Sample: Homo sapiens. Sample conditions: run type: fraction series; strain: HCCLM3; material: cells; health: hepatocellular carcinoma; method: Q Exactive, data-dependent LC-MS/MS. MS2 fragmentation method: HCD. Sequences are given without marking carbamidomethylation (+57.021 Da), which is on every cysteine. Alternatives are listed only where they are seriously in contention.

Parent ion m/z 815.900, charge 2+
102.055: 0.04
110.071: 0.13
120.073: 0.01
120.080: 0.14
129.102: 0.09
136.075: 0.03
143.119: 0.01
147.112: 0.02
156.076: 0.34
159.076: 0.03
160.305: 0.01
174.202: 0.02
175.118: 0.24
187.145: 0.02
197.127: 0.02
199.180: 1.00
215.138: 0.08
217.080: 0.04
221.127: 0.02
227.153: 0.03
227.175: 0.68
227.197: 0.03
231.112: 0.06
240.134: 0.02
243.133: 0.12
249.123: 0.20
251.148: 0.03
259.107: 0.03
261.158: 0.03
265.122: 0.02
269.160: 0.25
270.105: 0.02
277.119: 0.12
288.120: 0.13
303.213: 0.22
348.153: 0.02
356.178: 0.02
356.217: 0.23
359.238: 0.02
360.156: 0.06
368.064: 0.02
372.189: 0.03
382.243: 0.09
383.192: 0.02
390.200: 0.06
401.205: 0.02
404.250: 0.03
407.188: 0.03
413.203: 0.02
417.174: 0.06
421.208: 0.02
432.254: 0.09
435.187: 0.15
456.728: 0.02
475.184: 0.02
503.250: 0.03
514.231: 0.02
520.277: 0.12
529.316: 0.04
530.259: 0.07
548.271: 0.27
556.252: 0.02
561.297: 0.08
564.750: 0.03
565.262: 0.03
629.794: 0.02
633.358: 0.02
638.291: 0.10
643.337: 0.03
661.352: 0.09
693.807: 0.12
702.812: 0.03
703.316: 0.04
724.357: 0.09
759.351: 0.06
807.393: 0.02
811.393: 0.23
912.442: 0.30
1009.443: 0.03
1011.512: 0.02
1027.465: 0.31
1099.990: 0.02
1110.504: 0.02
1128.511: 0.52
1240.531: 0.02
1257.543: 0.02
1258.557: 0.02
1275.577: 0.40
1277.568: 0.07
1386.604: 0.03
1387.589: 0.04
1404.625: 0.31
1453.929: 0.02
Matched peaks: y1 at 175.118; y2 at 303.213; y3 at 432.254; y4 at 561.297; y5 at 724.357; y6 at 811.393; y7 at 912.442; y7^2+ at 456.728; y8 at 1027.465; y8^2+ at 514.231; y9 at 1128.511; y10 at 1275.577; y10^2+ at 638.291; y11 at 1404.625; y11^2+ at 702.812; y12^2+ at 759.351; b2 at 227.175; b3 at 356.217; y8-H2O at 1009.443; y9-H2O at 1110.504; y9-NH3^2+ at 556.252; y10-NH3 at 1258.557; y11-H2O at 1386.604; y11-NH3 at 1387.589; y11-H2O^2+ at 693.807; a2 at 199.180; p-NH3^2+ at 807.393; LE-CO internal at 215.138; TD internal at 217.080; FT-CO internal at 221.127; FT-H2O internal at 231.112; LE internal at 243.133; FT internal at 249.123; EF-H2O internal at 259.107; EF internal at 277.119; LEF-H2O internal at 372.189; LEF internal at 390.200; Imm-E at 102.055; Imm-F at 120.080; Imm-Y at 136.075; y11^2+ 13C at 703.316
Candidate: LLEFTDTSYEEKR (99%)
Formula: C72H111N17O26
Explained intensity: 69%
Bonds covered: 12 of 12
Protein: Glutathione S-transferase Mu 3 (GSTM3, P21266)
Position in protein: 24-36
Measured neutral mass: 1629.785 Da
Stretches of unproven order: none